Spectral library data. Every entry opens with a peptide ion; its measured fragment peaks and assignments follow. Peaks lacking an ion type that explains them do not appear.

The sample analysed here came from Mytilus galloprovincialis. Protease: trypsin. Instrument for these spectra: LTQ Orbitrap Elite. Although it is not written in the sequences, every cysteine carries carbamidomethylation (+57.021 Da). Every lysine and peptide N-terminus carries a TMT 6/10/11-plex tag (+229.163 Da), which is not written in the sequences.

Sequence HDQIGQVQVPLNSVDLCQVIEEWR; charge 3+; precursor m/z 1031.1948
1533.723	12.4 = y12,
1446.696	9.8 = y11,
1347.626	38.3 = y10,
1234.672	16.1 = b9,
1232.610	38.2 = y9,
1206.675	8.7 = a9,
1135.603	42.7 = b8,
1119.523	15.6 = y8,
1107.604	7.5 = a8,
1007.547	46.9 = b7,
979.555	9.0 = a7,
959.489	6.5 = y7,
908.478	100.0 = b6,
880.482	16.9 = a6,
831.434	10.5 = y6,
780.418	46.1 = b5,
732.366	9.7 = y5,
723.399	28.1 = b4,
695.403	13.9 = a4,
626.313	9.3 = int PLNSVD,
619.283	11.2 = y4,
610.313	68.1 = b3,
582.318	6.8 = a3,
490.239	11.6 = y3,
482.255	47.0 = b2,
412.219	6.3 = int PLNS,
390.714	5.5 = b5++,
388.165	8.5 = int CQV,
367.229	11.8 = b1,
361.197	36.2 = y2,
344.172	6.4 = y2-NH3,
325.186	20.6 = int QVP,
305.661	13.1 = b3++,
302.136	5.1 = int SVD,
289.096	14.0 = int CQ,
230.170	16.3 = whole tag,
228.134	17.7 = int QV,
211.144	17.8 = int PL,
202.082	6.3 = int NS,
200.139	8.3 = int QV-CO,
186.087	13.0 = int GQ,
183.149	30.7 = int PL-CO,
175.118	19.8 = y1,
101.070	18.4 = immonium Q
Conf.: 0.99

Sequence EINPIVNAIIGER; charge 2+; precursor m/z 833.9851
1308.753	28.3 = y12,
1195.677	19.0 = y11,
1178.650	6.6 = y11-NH3,
1081.629	72.2 = y10,
1009.584	8.2 = b7,
984.579	7.6 = y9,
895.536	10.0 = b6,
871.495	23.1 = y8,
796.472	14.3 = b5,
772.427	8.2 = y7,
768.477	11.7 = a5,
683.391	8.0 = b4,
658.385	6.7 = y6,
608.374	6.1 = int PIVNAI,
586.338	88.2 = b3,
558.343	15.0 = a3,
495.290	15.0 = int PIVNA,
472.295	22.9 = b2,
444.301	17.2 = a2,
424.255	13.9 = int NPIV,
361.181	10.7 = y3,
359.212	100.0 = b1,
344.155	8.9 = y3-NH3,
331.217	45.4 = a1,
325.186	14.9 = int INP,
310.211	9.8 = int PIV,
299.170	6.0 = int NAI,
285.154	11.5 = int VNA,
230.170	96.0 = whole tag,
214.119	7.5 = int VN,
211.144	10.6 = int PI,
187.071	5.0 = int GE,
186.087	8.5 = int NA,
183.148	15.0 = int PI-CO,
175.118	41.0 = y1,
158.092	11.7 = y1-NH3
Conf.: 0.99

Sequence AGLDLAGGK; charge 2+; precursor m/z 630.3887
1259.775	16.6 = prec,
959.563	5.7 = y8,
789.463	6.2 = y6,
770.459	8.2 = b6,
699.419	9.6 = b5,
674.437	9.3 = y5,
586.338	41.3 = b4,
561.355	11.5 = y4,
490.318	12.8 = y3,
473.288	2.3 = y3-NH3,
471.311	6.1 = b3,
443.317	7.1 = a3,
433.296	4.1 = y2,
376.275	15.1 = y1,
358.228	12.4 = b2,
301.206	12.8 = b1,
273.212	8.8 = a1,
230.170	100.0 = whole tag
Conf.: 0.99